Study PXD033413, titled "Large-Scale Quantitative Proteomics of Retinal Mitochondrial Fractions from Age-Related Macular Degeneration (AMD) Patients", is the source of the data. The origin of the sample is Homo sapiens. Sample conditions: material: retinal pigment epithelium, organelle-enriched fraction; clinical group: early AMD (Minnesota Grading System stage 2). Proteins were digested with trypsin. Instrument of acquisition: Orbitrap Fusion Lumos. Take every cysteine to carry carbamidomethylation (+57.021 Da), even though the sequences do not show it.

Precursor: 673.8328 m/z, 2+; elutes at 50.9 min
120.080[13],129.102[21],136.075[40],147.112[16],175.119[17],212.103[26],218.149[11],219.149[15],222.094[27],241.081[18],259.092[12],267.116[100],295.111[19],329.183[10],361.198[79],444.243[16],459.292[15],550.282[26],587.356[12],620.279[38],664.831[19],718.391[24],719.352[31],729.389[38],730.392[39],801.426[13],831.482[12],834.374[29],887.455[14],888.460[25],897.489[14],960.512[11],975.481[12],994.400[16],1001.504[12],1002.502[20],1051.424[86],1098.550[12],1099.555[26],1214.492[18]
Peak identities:
147.112 y1 +K
218.149 y2 +A
459.292 y4 +LQ
587.356 y5 +Q
718.391 y6 +M
831.482 y7 +L
960.512 y8 +E
129.102 y1-H2O
329.183 y3-NH3
241.081 b2-NH3
664.831 precursor-H2O^2
Potential peptides:
1) QEEELMQLQAK, 90%
Modified residues: none
Molecular formula: C56H95N15O21S
Theoretical neutral mass: 1345.6548 Da
Backbone bonds with an ion: 7 of 10
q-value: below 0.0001
Protein: Tyrosine-protein phosphatase non-receptor type 13 (PTPN13, Q12923)
Protein positions: 483-493
Neutral mass: 1345.651 Da
Order not fixed by the main ion series: Q1-E3, L8-Q9
Probable second peptide in the scan: VFPNSAPLEGGTR, 2+, precursor 672.85. Ions: y1 175.119, y7 729.389, y9 887.455, y10 1001.504, y11 1098.550